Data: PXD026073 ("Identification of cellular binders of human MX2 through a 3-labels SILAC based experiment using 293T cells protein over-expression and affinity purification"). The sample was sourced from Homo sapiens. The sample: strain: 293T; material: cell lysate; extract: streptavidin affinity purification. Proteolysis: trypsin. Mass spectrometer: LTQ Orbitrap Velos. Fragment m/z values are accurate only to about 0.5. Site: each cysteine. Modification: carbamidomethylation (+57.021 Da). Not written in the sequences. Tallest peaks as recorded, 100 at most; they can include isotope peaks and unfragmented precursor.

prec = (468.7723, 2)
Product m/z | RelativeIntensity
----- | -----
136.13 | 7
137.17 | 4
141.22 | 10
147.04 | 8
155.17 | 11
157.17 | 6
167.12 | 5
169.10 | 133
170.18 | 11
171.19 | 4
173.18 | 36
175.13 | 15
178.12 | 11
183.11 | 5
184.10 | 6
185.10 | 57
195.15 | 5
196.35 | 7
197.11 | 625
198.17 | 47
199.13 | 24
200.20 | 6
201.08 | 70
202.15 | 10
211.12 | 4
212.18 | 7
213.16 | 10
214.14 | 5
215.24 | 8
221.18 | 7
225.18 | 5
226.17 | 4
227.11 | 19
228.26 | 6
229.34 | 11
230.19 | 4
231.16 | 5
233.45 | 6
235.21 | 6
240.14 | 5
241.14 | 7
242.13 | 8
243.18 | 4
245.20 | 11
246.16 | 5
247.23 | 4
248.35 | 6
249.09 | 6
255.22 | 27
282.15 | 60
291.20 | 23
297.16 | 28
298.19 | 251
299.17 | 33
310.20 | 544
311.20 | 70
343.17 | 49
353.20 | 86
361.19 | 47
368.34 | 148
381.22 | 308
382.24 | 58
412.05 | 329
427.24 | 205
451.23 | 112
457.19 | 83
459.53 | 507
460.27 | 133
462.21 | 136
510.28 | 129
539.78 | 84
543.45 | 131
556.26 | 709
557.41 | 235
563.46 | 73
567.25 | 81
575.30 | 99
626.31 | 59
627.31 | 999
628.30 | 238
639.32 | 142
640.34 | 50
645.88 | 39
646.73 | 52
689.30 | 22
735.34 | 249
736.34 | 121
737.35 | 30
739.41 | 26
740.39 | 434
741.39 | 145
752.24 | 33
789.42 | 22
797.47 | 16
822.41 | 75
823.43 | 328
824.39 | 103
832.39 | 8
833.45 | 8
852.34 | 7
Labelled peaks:
y2 +LR(+10) 298.19
y3 +E 427.24
y4 +E 556.26
b3 +ALP 282.15
b4 +V 381.22
b5 +E 510.28
b6 +E 639.32
y6-NH3 735.34
a4 353.20
prec-H2O++ 459.53
b4 isotope 382.24
y4 isotope 557.41
b6 isotope 640.34
y6-NH3 isotope 736.34
Peptide: ALPVEELR(+10)
Match probability: 0.98
PTMs: a heavy SILAC label on R8 | Formula: C35[13C]6H71N7[15N]4O13 | Theoretical neutral mass: 935.5316 Da | Precursor mass error: -1.6 ppm | Matched intensity: 34% | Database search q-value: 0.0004 | Protein: Protein Shroom1 (SHROOM1, Q2M3G4)